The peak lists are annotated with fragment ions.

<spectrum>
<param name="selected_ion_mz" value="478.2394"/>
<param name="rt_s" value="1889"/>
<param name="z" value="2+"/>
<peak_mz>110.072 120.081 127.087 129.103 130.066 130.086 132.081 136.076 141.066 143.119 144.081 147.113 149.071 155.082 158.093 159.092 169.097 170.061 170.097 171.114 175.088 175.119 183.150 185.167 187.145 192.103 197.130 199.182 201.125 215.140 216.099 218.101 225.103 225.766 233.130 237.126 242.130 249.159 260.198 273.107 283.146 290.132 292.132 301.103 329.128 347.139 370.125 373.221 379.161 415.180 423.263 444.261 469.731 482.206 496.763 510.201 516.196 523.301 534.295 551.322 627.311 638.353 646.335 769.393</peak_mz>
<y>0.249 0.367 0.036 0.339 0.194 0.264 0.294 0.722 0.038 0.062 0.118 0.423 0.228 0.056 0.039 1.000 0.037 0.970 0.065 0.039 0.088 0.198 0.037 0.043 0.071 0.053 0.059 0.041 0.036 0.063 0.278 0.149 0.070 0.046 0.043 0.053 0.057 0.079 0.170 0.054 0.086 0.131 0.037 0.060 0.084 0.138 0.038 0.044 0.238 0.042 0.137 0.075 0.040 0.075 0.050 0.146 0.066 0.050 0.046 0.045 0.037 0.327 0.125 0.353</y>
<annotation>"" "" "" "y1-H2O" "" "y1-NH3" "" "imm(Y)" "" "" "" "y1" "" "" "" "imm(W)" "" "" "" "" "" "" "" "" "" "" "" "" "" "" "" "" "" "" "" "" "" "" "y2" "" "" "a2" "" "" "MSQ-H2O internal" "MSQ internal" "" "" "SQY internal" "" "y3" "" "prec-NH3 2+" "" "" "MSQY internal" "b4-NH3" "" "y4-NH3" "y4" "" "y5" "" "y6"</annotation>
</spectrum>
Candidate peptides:
- WMSQYIK - 65%
- WMSQYLK - 35%
These differ only by I and L, which have the same mass.
Precursor neutral mass: 954.464 Da

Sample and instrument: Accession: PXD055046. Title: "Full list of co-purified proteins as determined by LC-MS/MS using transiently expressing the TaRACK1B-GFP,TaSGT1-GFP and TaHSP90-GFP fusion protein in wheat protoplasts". The sample material stems from Triticum aestivum. Sample conditions: material: protoplasts; genotype: transient expression of TaSGT1-GFP; treatment: bait TaSGT1-GFP; time: 16 h after transfection; extract: immunoprecipitation eluate. Enzymatic digestion was performed using trypsin. Ions fragmented via HCD.